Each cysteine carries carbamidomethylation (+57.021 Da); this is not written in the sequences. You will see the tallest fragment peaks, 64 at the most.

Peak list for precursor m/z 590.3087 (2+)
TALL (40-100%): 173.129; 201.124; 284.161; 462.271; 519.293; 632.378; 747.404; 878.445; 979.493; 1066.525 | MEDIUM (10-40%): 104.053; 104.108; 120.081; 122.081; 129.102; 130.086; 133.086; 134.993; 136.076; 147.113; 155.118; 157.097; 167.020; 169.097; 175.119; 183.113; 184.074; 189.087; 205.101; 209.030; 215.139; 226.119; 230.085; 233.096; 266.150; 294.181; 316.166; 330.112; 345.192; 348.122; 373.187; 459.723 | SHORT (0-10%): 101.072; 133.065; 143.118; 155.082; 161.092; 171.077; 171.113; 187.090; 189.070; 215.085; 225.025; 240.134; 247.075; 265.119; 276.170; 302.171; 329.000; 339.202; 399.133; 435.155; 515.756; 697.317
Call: ISTMDLGPAFK, confident, 99%
Chemical formula: C53H86N12O16S
Precursor error: +1.9 ppm
Bond coverage: 9 of 10
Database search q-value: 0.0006
Precursor neutral mass: 1178.603 Da
Annotation: 519.29 = y5, 747.40 = y7, 173.13 = a2, 632.38 = y6, 462.27 = y4, 1066.53 = y10, 201.12 = b2, 979.49 = y9, 284.16 = b3-H2O, 878.45 = y8, 294.18 = y2, 129.10 = y1-H2O, 205.10 = int. TM-CO, 183.11 = b2-H2O, 104.05 = immonium M, 147.11 = y1, 120.08 = immonium F, 226.12 = int. GPA, 348.12 = int. TMD, 169.10 = int. PA, 373.19 = int. GPAF, 130.09 = y1-NH3, 316.17 = int. PAF, 233.10 = int. TM, 189.09 = int. ST, 330.11 = int. TMD-H2O, 247.08 = int. MD, 435.16 = int. STMD, 276.17 = y2-H2O, 171.08 = int. ST-H2O, 161.09 = int. ST-CO, 143.12 = int. LG-CO, 171.11 = int. LG, 339.20 = int. LGPA, 302.17 = b3, 155.08 = int. GP, 215.09 = int. TM-H2O

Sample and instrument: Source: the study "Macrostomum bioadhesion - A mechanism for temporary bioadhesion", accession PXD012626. Derived from Macrostomum lignano. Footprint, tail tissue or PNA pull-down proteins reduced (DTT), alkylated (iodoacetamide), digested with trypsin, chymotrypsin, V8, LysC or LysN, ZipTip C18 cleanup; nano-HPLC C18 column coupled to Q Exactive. The sample: strain: DV1. Digestion was done with trypsin. Peptides were fragmented with HCD and the spectra were recorded on Q Exactive.